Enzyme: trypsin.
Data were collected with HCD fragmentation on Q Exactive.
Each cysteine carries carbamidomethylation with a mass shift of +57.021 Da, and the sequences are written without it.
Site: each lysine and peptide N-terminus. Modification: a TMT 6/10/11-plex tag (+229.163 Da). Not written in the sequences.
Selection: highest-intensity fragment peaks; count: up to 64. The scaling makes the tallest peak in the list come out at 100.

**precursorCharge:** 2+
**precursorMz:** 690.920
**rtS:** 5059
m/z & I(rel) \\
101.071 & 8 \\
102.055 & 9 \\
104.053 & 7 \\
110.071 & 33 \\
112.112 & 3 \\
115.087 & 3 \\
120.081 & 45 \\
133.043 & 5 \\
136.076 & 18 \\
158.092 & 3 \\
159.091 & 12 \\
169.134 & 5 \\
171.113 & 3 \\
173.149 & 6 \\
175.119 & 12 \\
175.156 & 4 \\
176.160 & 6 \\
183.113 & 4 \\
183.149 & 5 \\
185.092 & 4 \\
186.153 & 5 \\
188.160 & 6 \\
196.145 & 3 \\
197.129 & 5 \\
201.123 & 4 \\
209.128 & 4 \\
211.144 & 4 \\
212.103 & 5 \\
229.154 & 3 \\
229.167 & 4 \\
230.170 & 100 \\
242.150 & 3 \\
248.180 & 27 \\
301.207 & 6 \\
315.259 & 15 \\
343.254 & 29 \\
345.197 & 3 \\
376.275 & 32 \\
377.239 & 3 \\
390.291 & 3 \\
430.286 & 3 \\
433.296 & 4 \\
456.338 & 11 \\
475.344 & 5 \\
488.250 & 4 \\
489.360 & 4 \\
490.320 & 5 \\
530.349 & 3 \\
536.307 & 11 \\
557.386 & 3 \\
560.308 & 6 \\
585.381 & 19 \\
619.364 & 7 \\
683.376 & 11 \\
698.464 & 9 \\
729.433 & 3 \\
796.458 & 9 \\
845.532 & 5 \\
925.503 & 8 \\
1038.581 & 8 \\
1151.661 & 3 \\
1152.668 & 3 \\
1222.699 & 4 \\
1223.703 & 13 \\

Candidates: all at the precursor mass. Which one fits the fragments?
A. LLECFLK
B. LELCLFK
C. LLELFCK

Result: C, LLELFCK.

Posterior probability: 0.99
Matched peaks: intact tag 230.170, immonium F 120.081, y1 376.275, b1 343.254, b3 585.381, a1 315.259, b2 456.338, y2 536.307, y3 683.376, y4 796.458, immonium E 102.055, b4 698.464, y5 925.503, y6 1038.581, b5 845.532, immonium C(cam) 133.043, a3 557.386